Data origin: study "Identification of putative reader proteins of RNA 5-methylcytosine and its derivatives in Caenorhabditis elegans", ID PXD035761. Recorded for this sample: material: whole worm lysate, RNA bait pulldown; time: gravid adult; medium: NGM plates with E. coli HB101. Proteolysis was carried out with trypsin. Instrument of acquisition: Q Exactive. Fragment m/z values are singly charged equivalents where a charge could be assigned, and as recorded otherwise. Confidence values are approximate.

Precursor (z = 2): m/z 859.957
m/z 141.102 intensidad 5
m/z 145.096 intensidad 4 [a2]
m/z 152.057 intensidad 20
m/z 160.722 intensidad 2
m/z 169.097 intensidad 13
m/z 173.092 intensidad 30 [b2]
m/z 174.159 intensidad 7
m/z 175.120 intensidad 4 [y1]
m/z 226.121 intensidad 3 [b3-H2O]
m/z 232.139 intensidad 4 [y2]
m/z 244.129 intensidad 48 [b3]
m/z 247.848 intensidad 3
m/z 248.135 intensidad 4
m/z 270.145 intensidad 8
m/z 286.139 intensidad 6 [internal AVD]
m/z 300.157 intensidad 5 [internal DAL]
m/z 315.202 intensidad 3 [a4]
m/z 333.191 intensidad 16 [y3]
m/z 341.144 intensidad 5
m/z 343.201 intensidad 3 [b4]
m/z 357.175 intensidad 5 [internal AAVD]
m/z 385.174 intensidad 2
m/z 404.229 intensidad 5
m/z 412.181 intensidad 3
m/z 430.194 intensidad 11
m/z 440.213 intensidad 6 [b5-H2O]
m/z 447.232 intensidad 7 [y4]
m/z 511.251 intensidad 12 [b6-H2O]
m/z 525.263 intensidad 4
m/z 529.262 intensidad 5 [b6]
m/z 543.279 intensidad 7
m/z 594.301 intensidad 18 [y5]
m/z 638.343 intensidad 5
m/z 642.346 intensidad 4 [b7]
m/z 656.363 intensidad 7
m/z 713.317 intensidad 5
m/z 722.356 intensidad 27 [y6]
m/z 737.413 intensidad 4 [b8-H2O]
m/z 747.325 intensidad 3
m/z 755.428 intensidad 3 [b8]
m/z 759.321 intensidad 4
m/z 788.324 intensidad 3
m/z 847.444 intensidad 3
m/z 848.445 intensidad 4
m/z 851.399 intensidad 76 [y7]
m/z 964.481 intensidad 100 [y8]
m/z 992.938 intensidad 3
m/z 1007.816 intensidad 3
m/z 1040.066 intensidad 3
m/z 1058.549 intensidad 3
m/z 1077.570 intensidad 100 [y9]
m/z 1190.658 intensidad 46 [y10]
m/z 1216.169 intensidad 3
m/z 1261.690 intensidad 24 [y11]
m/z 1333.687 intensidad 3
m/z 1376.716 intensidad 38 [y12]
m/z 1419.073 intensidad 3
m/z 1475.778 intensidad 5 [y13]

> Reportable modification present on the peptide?
No, there is none to report.

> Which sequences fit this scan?
TAAVDALLIEQFNTGR
Confidence: 0.99

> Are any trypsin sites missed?
None present.

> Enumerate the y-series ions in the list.
y1, y2, y3, y4, y5, y6, y7, y8, y9, y10, y11, y12 and y13.

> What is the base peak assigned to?
At m/z 964.481 the ion is y8, which denotes the last 8 residues (IEQFNTGR), charge 1+.